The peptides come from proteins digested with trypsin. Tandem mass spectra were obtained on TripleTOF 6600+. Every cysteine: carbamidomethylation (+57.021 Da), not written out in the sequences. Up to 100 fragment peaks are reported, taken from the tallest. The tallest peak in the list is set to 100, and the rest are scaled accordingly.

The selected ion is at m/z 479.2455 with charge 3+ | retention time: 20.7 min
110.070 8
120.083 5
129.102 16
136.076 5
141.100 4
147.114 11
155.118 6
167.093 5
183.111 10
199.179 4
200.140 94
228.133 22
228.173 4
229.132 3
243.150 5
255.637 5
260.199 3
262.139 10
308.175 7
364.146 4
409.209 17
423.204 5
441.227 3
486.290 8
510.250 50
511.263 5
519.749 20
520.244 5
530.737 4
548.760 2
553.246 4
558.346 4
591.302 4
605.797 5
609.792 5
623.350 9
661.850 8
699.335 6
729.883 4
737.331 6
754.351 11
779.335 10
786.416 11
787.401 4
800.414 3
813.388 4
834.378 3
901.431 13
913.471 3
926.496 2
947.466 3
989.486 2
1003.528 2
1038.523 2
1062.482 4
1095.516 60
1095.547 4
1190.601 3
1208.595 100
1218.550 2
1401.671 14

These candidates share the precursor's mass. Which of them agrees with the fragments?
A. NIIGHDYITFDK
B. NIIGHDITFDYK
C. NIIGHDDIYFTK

A. Matching b and y ions: 12 for A, 7 for B and 7 for C.

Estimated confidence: 0.99
Explained peaks: immonium H at 110.070, immonium F at 120.083, y1-H2O at 129.102, immonium Y at 136.076, y1 at 147.114, a2 at 200.140, b2 at 228.133, y2 at 262.139, int IGH at 308.175, y3 at 409.209, y4 at 510.250, y8^2 at 519.749, y5 at 623.350, y6 at 786.416, b7 at 813.388, y7 at 901.431, y9 at 1095.516, y10-H2O at 1190.601, y10 at 1208.595